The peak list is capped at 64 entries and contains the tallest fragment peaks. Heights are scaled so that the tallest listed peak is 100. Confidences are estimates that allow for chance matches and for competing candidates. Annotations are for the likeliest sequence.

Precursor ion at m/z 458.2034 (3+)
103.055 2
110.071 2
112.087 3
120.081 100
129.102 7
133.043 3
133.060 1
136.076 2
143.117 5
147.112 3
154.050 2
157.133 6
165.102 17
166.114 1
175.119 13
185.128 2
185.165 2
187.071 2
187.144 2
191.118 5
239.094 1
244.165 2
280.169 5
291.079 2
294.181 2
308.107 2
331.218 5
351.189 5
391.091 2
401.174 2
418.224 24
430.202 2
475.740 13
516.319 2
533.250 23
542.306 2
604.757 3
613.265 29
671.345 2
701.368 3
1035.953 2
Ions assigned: imm. R-17 (112.09) | imm. F (120.08) | imm. C(cam) (133.04) | y_2(2+) (166.11) | y_1 (175.12) | y_4(2+) (280.17) | b_2 (308.11) | y_2 (331.22) | int(C(cam)DD) (391.09) | y_6(2+) (418.22) | y_7(2+) (475.74) | y_8(2+) (533.25) | y_4-17 (542.31) | y_9-17(2+) (604.76) | y_9(2+) (613.27) | y_5-17 (671.35)
Proposed sequence: FC(cam)DDFEVERR (0.99)
Modifications: carbamidomethylation on C2; Theoretical neutral mass: 1371.5877 Da; Intensity explained: 74%; Bond coverage: 7 of 9; Source protein: SapC surface layer protein (CCNA_00215, A0A0H3C4Q7); Protein positions: 156-165; Taxon: Caulobacter vibrioides; Observed mass: 1371.588 Da; Order taken from the database: F5-E6, V7-E8

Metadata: Origin (species): Caulobacter vibrioides. Experimental condition: strain: NA1000 derivative; material: cells; extract: anti-FLAG co-immunoprecipitation after formaldehyde crosslinking. Digestion was done with trypsin. Fragment spectra were generated by HCD and measured on Q Exactive Plus.